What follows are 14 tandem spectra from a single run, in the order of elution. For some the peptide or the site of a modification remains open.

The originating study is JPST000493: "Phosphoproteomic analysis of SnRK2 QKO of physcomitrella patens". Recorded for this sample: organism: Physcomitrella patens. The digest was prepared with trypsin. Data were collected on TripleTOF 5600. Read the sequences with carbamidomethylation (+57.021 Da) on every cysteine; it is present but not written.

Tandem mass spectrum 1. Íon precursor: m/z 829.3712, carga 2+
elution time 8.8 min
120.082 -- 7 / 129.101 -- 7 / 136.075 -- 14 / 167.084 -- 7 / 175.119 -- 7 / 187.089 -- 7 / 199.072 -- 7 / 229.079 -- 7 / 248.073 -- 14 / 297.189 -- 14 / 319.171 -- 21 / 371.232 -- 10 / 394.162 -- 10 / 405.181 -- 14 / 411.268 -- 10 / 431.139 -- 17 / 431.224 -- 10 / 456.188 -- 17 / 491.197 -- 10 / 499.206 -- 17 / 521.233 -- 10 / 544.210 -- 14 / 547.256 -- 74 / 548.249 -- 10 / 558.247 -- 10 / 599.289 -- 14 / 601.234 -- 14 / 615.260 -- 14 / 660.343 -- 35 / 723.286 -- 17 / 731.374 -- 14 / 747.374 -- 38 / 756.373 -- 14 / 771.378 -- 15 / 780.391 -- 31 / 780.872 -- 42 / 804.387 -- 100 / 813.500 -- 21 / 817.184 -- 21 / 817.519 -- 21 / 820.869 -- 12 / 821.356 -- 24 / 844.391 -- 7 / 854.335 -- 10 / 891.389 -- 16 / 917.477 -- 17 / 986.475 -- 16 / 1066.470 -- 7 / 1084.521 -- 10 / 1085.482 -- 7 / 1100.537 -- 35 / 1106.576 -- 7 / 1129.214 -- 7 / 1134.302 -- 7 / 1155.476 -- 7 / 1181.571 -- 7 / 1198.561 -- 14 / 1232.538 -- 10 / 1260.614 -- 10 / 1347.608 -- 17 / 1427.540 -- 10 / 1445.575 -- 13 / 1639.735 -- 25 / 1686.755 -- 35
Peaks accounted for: y1 at 175.119 | y3 at 319.171 | y6 at 547.256 | y7 at 660.343 | y14^2 at 723.286 | y8 at 747.374 | b7-H3PO4 at 756.373 | parent-H3PO4^2 at 780.391 | y9 at 804.387 | parent-NH3^2 at 820.869 | b7 at 854.335 | y10 at 917.477 | y11-H2O at 1066.470 | y12-H3PO4 at 1100.537 | y14-H3PO4 at 1347.608 | y14 at 1445.575
Candidates, best first:
1) LVSCNS[Phospho]LGSIGNGGSR, probability 98%
Calculated mass: 1656.7291 Da

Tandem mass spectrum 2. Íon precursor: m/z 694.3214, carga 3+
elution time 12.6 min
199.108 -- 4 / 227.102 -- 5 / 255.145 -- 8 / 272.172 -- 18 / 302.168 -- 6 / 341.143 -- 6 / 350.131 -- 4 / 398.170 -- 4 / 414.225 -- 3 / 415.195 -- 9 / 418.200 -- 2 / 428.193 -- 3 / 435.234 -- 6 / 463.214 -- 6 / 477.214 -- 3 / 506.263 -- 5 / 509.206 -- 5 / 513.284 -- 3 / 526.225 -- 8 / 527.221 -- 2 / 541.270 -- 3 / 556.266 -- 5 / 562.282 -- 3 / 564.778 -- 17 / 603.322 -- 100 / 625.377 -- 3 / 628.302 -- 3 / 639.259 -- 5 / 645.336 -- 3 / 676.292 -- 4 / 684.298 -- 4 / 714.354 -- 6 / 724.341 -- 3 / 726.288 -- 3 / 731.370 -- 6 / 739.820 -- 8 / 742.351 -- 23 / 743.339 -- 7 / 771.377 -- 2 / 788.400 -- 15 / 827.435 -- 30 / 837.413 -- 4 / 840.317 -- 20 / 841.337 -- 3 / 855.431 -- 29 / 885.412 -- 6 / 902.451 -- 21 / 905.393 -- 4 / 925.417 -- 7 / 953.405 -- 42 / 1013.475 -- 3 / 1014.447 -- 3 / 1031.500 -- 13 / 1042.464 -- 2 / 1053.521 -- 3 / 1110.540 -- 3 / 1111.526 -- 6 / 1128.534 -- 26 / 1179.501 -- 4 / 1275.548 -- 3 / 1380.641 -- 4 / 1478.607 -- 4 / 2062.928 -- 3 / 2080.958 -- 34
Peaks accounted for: internal PE-CO at 199.108 | internal PE at 227.102 | y2-NH3 at 255.145 | y2 at 272.172 | y5^2 at 302.168 | internal PEN at 341.143 | y3-NH3 at 418.200 | b4-H3PO4 at 428.193 | y3 at 435.234 | b8^2 at 477.214 | y4 at 506.263 | internal PENGQ at 526.225 | b5-H3PO4 at 541.270 | y10-NH3^2 at 556.266 | y10^2 at 564.778 | y5 at 603.322 | b6-H3PO4 at 628.302 | b5 at 639.259 | y6-NH3 at 714.354 | b6 at 726.288 | y6 at 731.370 | b13^2 at 739.820 | b7-H3PO4 at 742.351 | y7-NH3 at 771.377 | y7 at 788.400 | b7 at 840.317 | b8-H3PO4 at 855.431 | y8-NH3 at 885.412 | y8 at 902.451 | b16^2 at 905.393 | a8 at 925.417 | b8 at 953.405 | y9-H2O at 1013.475 | y9-NH3 at 1014.447 | y9 at 1031.500 | y10-H2O at 1110.540 | y10-NH3 at 1111.526 | y10 at 1128.534 | b10 at 1179.501 | b11-H2O at 1275.548 | b13-H3PO4 at 1380.641 | b13 at 1478.607
Candidates, best first:
1) SDS[Phospho]RLSNLPENGQPAYPR, probability 50%
2) S[Phospho]DSRLSNLPENGQPAYPR, probability 50%
Positional isomers that this scan does not fully resolve.

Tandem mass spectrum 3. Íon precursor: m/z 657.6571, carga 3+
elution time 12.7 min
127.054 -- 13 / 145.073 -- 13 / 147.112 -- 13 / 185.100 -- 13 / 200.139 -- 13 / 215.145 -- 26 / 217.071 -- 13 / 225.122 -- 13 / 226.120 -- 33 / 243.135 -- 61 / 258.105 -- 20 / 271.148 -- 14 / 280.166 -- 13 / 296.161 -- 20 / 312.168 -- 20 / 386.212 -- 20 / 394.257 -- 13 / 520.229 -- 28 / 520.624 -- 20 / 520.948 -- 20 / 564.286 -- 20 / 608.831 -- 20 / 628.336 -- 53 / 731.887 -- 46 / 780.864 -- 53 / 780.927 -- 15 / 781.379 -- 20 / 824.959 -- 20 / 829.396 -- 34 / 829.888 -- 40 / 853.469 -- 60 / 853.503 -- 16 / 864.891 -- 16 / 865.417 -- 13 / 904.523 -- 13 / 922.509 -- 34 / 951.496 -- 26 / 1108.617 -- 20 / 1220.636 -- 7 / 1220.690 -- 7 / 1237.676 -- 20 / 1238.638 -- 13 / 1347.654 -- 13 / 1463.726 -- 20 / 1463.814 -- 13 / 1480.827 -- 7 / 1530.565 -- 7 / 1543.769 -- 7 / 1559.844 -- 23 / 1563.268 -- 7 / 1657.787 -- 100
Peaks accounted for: y3-NH3^2 at 185.100 | b2-H2O at 225.122 | b2 at 243.135 | internal QE at 258.105 | b3-H2O at 296.161 | y3 at 386.212 | y5 at 628.336 | y13-H3PO4^2 at 731.887 | y13^2 at 780.864 | y14^2 at 829.396 | y7 at 853.503 | y8-H3PO4 at 922.509 | b9 at 951.496 | y10-H3PO4 at 1108.617 | y11-H3PO4 at 1237.676 | y14-H3PO4 at 1559.844 | y14 at 1657.787
Candidates, best first:
1) ELAPPQESVS[Phospho]PKLENPR, probability 98%
Calculated mass: 1969.9510 Da

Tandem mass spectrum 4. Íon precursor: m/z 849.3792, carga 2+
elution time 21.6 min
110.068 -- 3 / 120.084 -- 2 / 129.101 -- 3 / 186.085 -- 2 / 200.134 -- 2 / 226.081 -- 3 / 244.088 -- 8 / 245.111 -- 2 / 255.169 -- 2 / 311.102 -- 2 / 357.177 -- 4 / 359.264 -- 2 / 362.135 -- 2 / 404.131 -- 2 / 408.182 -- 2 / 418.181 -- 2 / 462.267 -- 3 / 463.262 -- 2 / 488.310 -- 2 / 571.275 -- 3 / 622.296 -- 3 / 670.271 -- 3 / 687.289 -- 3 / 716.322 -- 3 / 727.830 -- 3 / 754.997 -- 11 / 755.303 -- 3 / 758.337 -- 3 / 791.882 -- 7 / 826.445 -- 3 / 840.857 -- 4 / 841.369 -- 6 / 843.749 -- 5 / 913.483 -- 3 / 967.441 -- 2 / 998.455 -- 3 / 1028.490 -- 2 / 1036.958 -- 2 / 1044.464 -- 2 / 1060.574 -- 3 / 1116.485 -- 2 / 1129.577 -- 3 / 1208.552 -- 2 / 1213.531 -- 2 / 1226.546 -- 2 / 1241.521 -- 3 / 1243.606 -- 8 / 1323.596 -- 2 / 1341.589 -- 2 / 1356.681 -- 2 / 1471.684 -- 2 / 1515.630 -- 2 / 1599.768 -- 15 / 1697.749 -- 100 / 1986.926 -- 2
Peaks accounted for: b2-H2O at 226.081 | b2 at 244.088 | b3 at 357.177 | y3 at 359.264 | y4 at 488.310 | y11-H3PO4^2 at 622.296 | y12^2 at 727.830 | y7 at 826.445 | parent-NH3^2 at 840.857 | y8 at 913.483 | y10-H3PO4 at 1129.577 | b11-H3PO4 at 1241.521 | y11-H3PO4 at 1243.606 | y11-H2O at 1323.596 | y11 at 1341.589 | y12-H3PO4 at 1356.681 | parent at 1697.749
Candidates, best first:
1) NELNS[Phospho]FSSNHEVLK, probability 90%
2) NELNSFS[Phospho]SNHEVLK, probability 5%
Positional isomers that this scan does not fully resolve.
Calculated mass: 1696.7458 Da

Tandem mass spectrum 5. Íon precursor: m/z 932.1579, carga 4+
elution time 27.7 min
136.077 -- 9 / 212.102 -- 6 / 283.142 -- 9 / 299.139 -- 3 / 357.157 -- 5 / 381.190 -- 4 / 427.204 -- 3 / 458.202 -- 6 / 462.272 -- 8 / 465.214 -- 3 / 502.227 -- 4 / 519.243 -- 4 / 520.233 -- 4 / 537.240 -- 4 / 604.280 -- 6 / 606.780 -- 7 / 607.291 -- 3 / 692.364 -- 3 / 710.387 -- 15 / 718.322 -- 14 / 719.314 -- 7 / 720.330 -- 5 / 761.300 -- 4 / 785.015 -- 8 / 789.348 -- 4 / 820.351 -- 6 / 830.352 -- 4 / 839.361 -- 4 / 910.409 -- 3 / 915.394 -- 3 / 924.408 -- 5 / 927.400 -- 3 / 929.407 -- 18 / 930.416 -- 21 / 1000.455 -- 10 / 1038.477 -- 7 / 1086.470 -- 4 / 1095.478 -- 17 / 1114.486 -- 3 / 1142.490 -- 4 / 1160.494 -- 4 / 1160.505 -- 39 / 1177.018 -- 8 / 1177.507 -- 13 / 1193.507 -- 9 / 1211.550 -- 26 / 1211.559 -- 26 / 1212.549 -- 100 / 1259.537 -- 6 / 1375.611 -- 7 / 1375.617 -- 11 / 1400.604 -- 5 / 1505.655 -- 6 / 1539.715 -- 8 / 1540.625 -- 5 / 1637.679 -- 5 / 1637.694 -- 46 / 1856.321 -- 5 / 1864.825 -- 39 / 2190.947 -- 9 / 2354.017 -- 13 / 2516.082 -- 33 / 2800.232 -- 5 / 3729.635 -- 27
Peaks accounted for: immonium Y at 136.077 | y3 at 357.157 | b4 at 381.190 | y4 at 458.202 | y8^2 at 465.214 | b6-H3PO4 at 537.240 | y6 at 718.322 | y8 at 929.407 | y8+i at 930.416 | y9 at 1000.455 | b22-NH3^2 at 1086.470 | y10 at 1114.486 | y22-NH3^2 at 1160.494 | y11 at 1211.550
Candidates, best first:
1) TAAHSS[Phospho]PPRGPSYNPSTGGTANYYPNAPNPYTSNH, probability 35%
2) TAAHSSPPRGPSY[Phospho]NPSTGGTANYYPNAPNPYTSNH, probability 15%
3) TAAHS[Phospho]SPPRGPSYNPSTGGTANYYPNAPNPYTSNH, probability 10%
4) TAAHSSPPRGPSYNPSTGGTANY[Phospho]YPNAPNPYTSNH, probability 5%
Positional isomers that this scan does not fully resolve.

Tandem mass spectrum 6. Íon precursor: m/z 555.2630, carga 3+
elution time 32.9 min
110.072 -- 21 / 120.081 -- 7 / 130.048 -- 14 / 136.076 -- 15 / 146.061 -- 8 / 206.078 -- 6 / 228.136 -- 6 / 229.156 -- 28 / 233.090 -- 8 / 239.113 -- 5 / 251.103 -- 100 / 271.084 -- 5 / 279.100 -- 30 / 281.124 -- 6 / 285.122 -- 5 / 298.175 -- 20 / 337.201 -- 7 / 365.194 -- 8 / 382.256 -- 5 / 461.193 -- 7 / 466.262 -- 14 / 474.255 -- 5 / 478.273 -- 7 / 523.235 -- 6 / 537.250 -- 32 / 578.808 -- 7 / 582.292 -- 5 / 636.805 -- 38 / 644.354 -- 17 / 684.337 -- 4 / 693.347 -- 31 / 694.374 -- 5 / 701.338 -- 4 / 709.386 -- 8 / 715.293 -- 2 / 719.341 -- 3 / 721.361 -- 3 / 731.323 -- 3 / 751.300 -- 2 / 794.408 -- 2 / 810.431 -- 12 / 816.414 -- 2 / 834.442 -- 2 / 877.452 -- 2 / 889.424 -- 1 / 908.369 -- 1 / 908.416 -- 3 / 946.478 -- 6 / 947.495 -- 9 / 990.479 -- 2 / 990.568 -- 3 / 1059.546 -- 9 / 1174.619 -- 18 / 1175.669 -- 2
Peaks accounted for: immonium H at 110.072 | immonium Y at 136.076 | internal IGG at 228.136 | y2 at 229.156 | internal HT at 239.113 | a2 at 251.103 | b2 at 279.100 | y3-H3PO4 at 298.175 | internal GGIH at 365.194 | y9-H3PO4^2 at 474.255 | y12^2 at 636.805 | y13-H3PO4^2 at 644.354 | y13-H2O^2 at 684.337 | y13^2 at 693.347 | y7-H3PO4 at 709.386 | y8-H3PO4 at 810.431 | y8 at 908.416 | y9-H3PO4 at 947.495 | y12-H3PO4 at 1174.619
Candidates, best first:
1) DYIGGIHTDKPAS[Phospho]PL, probability 98%
Calculated mass: 1662.7655 Da

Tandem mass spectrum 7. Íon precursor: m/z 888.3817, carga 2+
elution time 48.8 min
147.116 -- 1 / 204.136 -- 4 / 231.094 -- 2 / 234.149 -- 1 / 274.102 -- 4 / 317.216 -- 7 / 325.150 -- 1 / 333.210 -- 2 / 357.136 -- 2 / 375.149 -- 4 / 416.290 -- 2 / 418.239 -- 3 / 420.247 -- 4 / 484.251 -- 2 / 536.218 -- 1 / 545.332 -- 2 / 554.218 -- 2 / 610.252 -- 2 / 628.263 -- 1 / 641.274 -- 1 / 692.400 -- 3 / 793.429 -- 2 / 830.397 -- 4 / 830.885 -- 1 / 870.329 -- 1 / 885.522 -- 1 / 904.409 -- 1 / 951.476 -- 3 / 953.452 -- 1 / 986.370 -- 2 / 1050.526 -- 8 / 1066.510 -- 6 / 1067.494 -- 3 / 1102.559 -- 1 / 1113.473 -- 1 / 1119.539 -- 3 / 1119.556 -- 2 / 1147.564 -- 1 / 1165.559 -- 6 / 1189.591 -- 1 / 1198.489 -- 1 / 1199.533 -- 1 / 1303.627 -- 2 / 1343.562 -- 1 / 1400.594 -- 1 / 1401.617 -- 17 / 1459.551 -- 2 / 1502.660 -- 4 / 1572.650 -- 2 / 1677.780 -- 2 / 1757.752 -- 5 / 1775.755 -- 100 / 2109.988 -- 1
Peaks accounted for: y2 at 204.136 | b3 at 274.102 | y3 at 317.216 | b4-H2O at 357.136 | b4 at 375.149 | y4 at 416.290 | y5 at 545.332 | b7-H3PO4 at 628.263 | y6 at 692.400 | b10-H3PO4 at 986.370 | y9 at 1050.526 | y10-H3PO4 at 1119.556 | y10-H2O at 1199.533 | y12-H3PO4 at 1303.627 | y12 at 1401.617 | b13 at 1459.551 | y13 at 1502.660 | b14 at 1572.650 | parent at 1775.755
Candidates, best first:
1) SGETPSS[Phospho]PCTFEVLGK, probability 95%
Calculated mass: 1774.7485 Da

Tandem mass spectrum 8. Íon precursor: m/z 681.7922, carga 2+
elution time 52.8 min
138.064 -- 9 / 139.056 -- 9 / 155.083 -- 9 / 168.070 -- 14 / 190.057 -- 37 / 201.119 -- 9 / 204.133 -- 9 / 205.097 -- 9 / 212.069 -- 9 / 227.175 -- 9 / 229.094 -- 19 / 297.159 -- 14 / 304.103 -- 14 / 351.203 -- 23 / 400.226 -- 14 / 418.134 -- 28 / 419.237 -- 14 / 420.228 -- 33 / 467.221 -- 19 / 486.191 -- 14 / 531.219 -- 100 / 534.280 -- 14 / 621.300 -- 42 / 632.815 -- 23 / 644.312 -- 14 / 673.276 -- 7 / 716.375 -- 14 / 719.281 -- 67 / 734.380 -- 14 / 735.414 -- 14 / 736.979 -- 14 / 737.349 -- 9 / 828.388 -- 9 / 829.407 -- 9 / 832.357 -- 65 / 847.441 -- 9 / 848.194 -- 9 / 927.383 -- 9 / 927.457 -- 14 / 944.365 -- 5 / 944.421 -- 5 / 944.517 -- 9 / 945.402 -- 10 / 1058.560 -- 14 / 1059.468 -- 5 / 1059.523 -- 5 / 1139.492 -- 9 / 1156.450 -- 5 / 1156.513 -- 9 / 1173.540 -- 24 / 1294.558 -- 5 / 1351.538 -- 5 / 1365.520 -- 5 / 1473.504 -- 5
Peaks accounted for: b1 at 190.057 | y2 at 204.133 | internal FG at 205.097 | internal LL at 227.175 | internal NN at 229.094 | y3 at 351.203 | b3 at 418.134 | y4-H3PO4 at 420.228 | b4-CH4SO at 467.221 | b4 at 531.219 | y6-H3PO4 at 621.300 | parent-H3PO4^2 at 632.815 | b5 at 644.312 | parent-NH3^2 at 673.276 | y6 at 719.281 | y7-H3PO4 at 734.380 | y7 at 832.357 | y9 at 1059.468 | y10-NH3 at 1156.513 | y10 at 1173.540
Candidates, best first:
1) [Acetyl]-M[Oxidation]NNLLSNS[Phospho]FGK, probability 98%
Calculated mass: 1361.5687 Da

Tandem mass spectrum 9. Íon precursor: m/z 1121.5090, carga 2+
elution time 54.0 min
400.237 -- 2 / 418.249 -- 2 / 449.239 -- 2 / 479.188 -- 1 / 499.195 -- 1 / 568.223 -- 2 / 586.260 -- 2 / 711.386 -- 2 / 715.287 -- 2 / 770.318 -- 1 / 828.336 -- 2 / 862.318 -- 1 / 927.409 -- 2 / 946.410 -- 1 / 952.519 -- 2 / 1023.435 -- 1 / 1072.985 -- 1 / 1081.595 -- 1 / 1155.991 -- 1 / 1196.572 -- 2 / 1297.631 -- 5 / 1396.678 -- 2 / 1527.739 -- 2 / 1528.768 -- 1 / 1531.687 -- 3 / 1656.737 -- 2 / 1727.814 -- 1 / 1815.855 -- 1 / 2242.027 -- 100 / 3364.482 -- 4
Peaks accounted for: y4 at 449.239 | b8 at 715.287 | b9-H2O at 828.336 | y9 at 952.519 | y11 at 1196.572 | y12 at 1297.631 | y13 at 1396.678 | y14 at 1527.739 | b16 at 1531.687 | y16 at 1727.814 | parent at 2242.027
Candidates, best first:
1) GTGPDSAEMVTDEGAIYVTSNK, probability 90%
Calculated mass: 2241.0107 Da

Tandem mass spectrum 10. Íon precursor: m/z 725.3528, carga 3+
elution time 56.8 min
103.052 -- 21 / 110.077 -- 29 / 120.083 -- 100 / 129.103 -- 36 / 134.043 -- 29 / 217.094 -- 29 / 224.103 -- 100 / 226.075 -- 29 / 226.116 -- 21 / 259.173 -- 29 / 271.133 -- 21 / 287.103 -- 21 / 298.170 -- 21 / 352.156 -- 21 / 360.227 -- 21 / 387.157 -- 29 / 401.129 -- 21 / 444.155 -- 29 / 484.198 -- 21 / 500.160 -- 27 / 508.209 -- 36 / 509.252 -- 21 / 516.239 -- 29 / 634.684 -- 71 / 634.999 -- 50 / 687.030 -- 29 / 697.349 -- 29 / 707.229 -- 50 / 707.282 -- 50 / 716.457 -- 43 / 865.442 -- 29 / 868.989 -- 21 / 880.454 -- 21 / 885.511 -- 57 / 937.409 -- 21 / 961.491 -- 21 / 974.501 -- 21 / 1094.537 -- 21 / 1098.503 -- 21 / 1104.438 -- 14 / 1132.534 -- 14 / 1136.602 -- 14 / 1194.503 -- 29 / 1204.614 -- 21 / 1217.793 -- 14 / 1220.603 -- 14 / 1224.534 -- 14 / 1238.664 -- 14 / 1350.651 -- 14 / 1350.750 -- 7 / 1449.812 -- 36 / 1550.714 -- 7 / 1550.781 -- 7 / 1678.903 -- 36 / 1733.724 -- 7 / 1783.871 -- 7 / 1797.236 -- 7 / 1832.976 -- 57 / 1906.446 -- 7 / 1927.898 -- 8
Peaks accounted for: y1-H2O at 129.103 | y3 at 360.227 | b7-H2O at 707.229 | y8 at 885.511 | b9 at 937.409 | y10 at 1136.602 | y12 at 1350.750 | y13 at 1449.812 | y15 at 1678.903 | y17 at 1832.976
Candidates, best first:
1) SSS[Phospho]PGQTVLTNHPSLLDNVK, probability 55%
2) S[Phospho]SSPGQTVLTNHPSLLDNVK, probability 15%
3) SS[Phospho]SPGQTVLTNHPSLLDNVK, probability 15%
Positional isomers that this scan does not fully resolve.

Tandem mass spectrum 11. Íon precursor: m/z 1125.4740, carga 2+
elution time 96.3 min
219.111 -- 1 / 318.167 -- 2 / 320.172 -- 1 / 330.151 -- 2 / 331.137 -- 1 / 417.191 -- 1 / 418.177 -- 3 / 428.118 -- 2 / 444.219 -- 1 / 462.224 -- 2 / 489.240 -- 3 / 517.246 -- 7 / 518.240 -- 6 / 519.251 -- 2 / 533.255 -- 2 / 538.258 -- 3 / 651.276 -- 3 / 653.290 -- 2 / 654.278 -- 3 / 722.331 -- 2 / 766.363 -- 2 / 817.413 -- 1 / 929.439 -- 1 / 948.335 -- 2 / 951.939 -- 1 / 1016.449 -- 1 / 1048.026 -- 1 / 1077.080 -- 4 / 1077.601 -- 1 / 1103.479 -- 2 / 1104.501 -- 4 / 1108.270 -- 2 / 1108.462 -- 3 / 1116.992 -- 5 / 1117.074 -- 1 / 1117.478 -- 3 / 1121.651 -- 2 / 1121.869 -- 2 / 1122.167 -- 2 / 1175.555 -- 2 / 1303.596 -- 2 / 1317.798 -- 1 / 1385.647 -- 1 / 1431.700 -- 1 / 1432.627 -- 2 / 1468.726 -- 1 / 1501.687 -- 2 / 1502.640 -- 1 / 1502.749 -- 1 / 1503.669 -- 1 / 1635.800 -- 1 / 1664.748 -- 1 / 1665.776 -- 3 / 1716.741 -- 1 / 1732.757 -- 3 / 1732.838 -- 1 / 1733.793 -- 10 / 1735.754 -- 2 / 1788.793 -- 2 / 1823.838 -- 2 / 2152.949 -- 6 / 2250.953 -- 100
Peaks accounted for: b3-H3PO4 at 330.151 | b3 at 428.118 | y5 at 538.258 | b6-H3PO4 at 651.276 | y6 at 653.290 | y7 at 766.363 | y8 at 929.439 | b8 at 948.335 | y9 at 1016.449 | y10 at 1103.479 | y14 at 1501.687 | y15 at 1664.748 | y16 at 1735.754
Candidates, best first:
1) S[Phospho]PYSAYAQQASSYLDGYGNK, probability 85%
Calculated mass: 2248.9314 Da

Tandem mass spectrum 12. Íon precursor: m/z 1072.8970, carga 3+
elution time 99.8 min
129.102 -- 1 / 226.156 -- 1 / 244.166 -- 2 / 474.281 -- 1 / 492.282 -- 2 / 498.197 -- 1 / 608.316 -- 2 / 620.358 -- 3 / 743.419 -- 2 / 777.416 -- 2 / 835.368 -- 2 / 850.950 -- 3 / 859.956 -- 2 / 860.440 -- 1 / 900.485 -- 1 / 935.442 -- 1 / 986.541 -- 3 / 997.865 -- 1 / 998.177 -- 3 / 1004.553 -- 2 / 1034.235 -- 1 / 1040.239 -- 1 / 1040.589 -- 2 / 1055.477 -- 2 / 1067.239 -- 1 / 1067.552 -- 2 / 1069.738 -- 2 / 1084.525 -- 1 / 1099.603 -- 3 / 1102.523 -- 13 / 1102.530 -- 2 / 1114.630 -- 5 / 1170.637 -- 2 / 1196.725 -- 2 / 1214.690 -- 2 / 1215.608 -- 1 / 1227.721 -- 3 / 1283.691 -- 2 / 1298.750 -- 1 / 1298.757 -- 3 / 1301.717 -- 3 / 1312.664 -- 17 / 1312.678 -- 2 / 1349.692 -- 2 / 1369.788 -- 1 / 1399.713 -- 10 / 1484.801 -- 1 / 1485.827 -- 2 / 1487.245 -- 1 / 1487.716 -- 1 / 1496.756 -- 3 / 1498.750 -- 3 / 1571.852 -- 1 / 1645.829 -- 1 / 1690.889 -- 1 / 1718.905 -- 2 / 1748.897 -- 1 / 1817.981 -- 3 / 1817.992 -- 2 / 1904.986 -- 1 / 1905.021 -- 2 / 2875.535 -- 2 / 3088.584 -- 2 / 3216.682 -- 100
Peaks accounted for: y1-H2O at 129.102 | b2 at 226.156 | y2 at 244.166 | internal PPPVT at 492.282 | y4 at 498.197 | y11^2 at 608.316 | b16-H2O^2 at 777.416 | y7 at 835.368 | b17-H2O^2 at 850.950 | b17^2 at 859.956 | b18-H2O^2 at 900.485 | y10-H3PO4 at 1004.553 | parent-H3PO4^3 at 1040.239 | parent-NH3^3 at 1067.239 | y10-H2O at 1084.525 | y10 at 1102.530 | b11 at 1114.630 | y12-H3PO4 at 1214.690 | y11 at 1215.608 | b12 at 1227.721 | b13 at 1298.750 | y13-H3PO4 at 1301.717 | y12 at 1312.664 | y26^2 at 1349.692 | b14 at 1369.788 | y13 at 1399.713 | b15 at 1484.801 | b29^2 at 1487.245 | y14 at 1498.750 | b16 at 1571.852 | y15 at 1645.829 | b17 at 1718.905 | b18 at 1817.981 | b19 at 1905.021 | b29-H3PO4 at 2875.535 | y30 at 3088.584 | parent at 3216.682
Candidates, best first:
1) KPPPVTPPTQAIAADSFVSPLPGIHSISS[Phospho]PK, probability 75%
2) KPPPVTPPTQAIAADSFVSPLPGIHSIS[Phospho]SPK, probability 25%
Positional isomers that this scan does not fully resolve.

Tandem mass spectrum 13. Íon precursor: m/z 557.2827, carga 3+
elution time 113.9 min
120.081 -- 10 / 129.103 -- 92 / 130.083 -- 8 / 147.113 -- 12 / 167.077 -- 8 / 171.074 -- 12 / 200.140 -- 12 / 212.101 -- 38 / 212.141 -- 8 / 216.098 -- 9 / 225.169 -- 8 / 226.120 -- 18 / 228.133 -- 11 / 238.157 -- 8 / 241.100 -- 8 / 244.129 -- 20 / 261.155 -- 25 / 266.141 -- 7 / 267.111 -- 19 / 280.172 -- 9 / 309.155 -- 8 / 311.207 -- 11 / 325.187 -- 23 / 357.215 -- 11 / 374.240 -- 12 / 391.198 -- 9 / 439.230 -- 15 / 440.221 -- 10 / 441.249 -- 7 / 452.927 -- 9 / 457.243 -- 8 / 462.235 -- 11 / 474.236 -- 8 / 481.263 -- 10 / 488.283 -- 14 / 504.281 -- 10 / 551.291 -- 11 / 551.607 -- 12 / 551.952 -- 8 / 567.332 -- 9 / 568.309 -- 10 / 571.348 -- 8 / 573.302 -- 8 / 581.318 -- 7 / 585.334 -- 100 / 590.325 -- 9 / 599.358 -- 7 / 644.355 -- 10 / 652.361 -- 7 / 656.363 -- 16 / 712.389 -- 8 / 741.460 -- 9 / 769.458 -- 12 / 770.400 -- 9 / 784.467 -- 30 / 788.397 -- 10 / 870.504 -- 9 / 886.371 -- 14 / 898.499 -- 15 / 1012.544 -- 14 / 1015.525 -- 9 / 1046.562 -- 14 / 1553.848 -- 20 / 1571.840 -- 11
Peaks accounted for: immonium F at 120.081 | y1-H2O at 129.103 | y1 at 147.113 | b2 at 216.098 | y2-NH3 at 244.129 | y2 at 261.155 | internal PNI at 325.187 | y6^2 at 357.215 | y3 at 374.240 | internal KFD at 391.198 | internal PNIN at 439.230 | y8-H2O^2 at 441.249 | internal KFDA at 462.235 | y4 at 488.283 | internal IKFD at 504.281 | parent-NH3^3 at 551.607 | y5-NH3 at 568.309 | y5 at 585.334 | y7 at 784.467 | b7-H3PO4 at 788.397 | b7 at 886.371 | y9 at 1046.562
Candidates, best first:
1) NTS[Phospho]IKFDAKPNINK, probability 95%
2) NT[Phospho]SIKFDAKPNINK, probability 5%
Positional isomers that this scan does not fully resolve.
Calculated mass: 1668.8236 Da

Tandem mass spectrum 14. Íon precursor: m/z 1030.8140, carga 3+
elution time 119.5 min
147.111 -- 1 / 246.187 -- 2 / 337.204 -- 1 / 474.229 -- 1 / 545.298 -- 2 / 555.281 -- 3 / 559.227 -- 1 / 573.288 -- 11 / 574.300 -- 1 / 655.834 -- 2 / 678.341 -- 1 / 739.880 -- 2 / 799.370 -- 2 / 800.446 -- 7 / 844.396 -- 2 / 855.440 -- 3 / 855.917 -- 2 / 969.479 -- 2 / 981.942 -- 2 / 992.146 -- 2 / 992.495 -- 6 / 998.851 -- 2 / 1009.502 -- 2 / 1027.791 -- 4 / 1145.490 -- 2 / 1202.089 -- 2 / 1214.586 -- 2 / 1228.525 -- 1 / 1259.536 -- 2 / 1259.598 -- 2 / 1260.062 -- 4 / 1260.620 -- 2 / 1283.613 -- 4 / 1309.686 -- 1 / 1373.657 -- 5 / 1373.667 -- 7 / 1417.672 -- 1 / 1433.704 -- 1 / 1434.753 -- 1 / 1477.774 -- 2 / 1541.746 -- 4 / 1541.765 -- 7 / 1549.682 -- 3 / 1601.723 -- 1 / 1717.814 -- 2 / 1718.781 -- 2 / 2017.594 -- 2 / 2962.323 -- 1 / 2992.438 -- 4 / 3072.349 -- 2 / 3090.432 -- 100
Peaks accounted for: y1 at 147.111 | b5-H2O at 555.281 | b5 at 573.288 | y12-H2O^2 at 678.341 | b7 at 799.370 | y7 at 800.446 | y16^2 at 855.440 | b9 at 969.479 | b12 at 1214.586 | y24^2 at 1259.598 | b13-H3PO4 at 1283.613 | y12 at 1373.657 | y14 at 1541.746 | b15 at 1549.682 | y28 at 2962.323
Candidates, best first:
1) KEESVPEVASASS[Phospho]PAPAPM[Oxidation]AEEPKAEEVK, probability 90%
Calculated mass: 3089.4152 Da